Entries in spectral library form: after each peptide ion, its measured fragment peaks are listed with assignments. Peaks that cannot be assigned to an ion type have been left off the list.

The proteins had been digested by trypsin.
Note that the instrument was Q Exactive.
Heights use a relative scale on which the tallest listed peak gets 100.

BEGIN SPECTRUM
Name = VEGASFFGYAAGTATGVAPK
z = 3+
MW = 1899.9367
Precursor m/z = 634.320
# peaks
• 136.08 → 7 (Imm-Y)
• 201.12 → 5 (a2)
• 229.12 → 4 (b2)
• 235.11 → 1 (int SF)
• 244.16 → 9 (y2)
• 286.14 → 4 (b3)
• 315.20 → 9 (y3)
• 471.29 → 9 (y5)
• 572.34 → 22 (y6)
• 643.38 → 28 (y7)
• 744.42 → 22 (y8)
• 777.36 → 19 (b8-H2O)
• 783.44 → 10 (y9-H2O)
• 795.36 → 24 (b8)
• 801.45 → 100 (y9)
• 854.47 → 25 (y10-H2O)
• 872.48 → 58 (y10)
• 925.51 → 13 (y11-H2O)
• 943.51 → 23 (y11)
END SPECTRUM
Probability: 99%

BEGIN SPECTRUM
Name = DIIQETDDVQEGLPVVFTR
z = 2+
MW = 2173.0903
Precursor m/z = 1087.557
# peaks
• 201.12 → 1 (a2)
• 229.12 → 2 (b2)
• 242.15 → 2 (int IQ)
• 276.17 → 1 (y2)
• 371.19 → 2 (int IQE)
• 423.24 → 5 (y3)
• 522.31 → 6 (y4)
• 718.42 → 100 (y6)
• 888.53 → 26 (y8)
• 1017.57 → 33 (y9)
• 1145.63 → 53 (y10)
• 1474.74 → 45 (y13)
END SPECTRUM
Probability: 99%